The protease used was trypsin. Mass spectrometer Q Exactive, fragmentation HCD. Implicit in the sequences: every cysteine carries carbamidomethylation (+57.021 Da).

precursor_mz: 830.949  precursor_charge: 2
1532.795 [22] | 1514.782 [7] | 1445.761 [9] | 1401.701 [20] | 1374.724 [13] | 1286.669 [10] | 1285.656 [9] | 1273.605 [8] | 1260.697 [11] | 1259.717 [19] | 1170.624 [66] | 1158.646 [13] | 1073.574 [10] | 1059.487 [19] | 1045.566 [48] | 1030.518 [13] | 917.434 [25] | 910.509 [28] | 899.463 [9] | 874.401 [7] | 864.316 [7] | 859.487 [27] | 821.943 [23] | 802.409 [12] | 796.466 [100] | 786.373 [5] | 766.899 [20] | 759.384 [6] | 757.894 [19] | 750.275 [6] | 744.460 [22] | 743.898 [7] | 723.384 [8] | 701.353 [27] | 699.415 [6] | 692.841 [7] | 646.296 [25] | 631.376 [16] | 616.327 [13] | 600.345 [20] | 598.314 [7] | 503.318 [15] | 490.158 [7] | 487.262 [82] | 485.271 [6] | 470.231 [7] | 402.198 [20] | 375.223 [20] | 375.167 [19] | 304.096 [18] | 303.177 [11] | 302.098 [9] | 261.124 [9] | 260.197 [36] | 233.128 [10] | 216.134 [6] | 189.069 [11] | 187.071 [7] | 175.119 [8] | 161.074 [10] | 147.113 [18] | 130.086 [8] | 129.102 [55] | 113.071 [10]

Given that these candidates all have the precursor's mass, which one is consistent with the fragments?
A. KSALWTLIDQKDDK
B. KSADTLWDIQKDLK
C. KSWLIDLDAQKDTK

The peptide is KSADTLWDIQKDLK (B). b and y ions matched to peaks: 9 for A, 25 for B and 9 for C.

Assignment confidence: 99%
Fragment assignments: 129.102: y1-H2O, 130.086: y1-NH3, 147.113: y1, 187.071: internal AD, 216.134: b2, 260.197: y2, 375.223: y3, 402.198: b4, 485.271: internal DIQK, 503.318: y4, 598.314: b6-H2O, 616.327: b6, 631.376: y5, 692.841: b12-NH3 2+, 701.353: b12 2+, 723.384: y12 2+, 744.460: y6, 757.894: b13 2+, 766.899: y13 2+, 802.409: b7, 821.943: p-H2O 2+, 859.487: y7, 917.434: b8, 1030.518: b9, 1045.566: y8, 1158.646: y9, 1286.669: b11, 1374.724: y11, 1401.701: b12, 1445.761: y12, 1514.782: b13, 1532.795: y13